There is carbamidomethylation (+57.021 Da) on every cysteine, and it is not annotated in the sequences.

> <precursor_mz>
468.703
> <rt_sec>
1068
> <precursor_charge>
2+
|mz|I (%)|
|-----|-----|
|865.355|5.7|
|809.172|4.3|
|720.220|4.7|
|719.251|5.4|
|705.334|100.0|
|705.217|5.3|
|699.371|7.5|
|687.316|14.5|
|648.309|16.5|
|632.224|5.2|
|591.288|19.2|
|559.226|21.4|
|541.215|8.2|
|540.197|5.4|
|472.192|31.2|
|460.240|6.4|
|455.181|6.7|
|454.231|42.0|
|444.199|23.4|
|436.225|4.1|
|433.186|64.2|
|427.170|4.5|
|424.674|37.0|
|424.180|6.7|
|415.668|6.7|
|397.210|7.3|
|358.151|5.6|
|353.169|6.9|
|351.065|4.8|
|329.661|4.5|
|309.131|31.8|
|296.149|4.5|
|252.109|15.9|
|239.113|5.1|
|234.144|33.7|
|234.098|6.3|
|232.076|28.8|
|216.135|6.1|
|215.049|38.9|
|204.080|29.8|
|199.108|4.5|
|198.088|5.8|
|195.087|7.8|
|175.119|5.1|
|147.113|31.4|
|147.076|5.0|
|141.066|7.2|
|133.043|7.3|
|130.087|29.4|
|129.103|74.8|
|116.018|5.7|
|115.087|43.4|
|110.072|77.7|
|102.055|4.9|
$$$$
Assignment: ACGGHGYSK (confidence 0.99)
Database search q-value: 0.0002
Protein match: Peroxisomal acyl-coenzyme A oxidase 2 (ACOX2, Q99424)
Protein positions: 411-419
Taxon: Homo sapiens
Measured neutral mass: 935.391 Da
Annotation:
mz,ion
147.113,y1
234.144,y2
397.210,y3
454.231,y4
591.288,y5
296.149,y5++
648.309,y6
705.334,y7
353.169,y7++
865.355,y8
433.186,y8++
232.076,b2
540.197,b6
129.103,y1-H2O
130.087,y1-NH3
216.135,y2-H2O
436.225,y4-H2O
687.316,y7-H2O
424.180,y8-H2O++
424.674,y8-NH3++
204.080,a2
195.087,int GH
252.109,int GGH
309.131,int GGHG
358.151,int HGY
110.072,immonium H
133.043,immonium C(cam)

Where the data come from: Sample from Homo sapiens. Sample details: run type: fraction series; material: kidney cortex biopsy, pooled; fraction: gel slice 11. The proteins had been digested by trypsin. Note that the instrument was Q Exactive HF.